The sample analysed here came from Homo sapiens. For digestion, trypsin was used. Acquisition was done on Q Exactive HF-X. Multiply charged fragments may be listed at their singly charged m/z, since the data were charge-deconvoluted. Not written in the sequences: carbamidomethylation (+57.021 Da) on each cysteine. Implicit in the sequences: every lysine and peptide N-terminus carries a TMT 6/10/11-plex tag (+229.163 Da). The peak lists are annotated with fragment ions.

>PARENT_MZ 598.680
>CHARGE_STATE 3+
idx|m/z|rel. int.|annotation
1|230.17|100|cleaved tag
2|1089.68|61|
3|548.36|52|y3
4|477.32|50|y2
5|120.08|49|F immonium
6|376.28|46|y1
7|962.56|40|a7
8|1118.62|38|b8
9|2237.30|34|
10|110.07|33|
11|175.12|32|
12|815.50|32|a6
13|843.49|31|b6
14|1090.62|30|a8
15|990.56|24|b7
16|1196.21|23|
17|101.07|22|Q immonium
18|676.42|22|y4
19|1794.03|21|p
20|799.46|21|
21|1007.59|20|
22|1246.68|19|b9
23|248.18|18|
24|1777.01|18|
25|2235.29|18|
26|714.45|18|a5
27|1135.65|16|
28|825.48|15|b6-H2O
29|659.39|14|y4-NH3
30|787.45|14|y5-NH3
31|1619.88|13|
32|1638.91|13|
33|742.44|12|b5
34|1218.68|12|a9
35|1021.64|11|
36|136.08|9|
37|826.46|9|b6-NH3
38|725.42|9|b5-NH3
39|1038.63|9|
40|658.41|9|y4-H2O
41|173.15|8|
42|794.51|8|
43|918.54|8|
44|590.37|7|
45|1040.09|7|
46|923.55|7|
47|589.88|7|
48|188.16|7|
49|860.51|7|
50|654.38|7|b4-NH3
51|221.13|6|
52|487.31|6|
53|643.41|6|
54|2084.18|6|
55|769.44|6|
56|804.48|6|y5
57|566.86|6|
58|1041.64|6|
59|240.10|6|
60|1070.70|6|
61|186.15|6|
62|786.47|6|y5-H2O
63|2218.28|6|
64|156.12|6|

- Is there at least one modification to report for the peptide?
  No, none.

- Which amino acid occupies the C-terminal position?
  Lysine, written K.

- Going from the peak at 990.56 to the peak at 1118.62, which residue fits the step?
  The two peaks differ by 128.06; this matches glutamine (Q), residue mass 128.06.

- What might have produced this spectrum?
  * RTPSATFQQATK (prob. 0.99)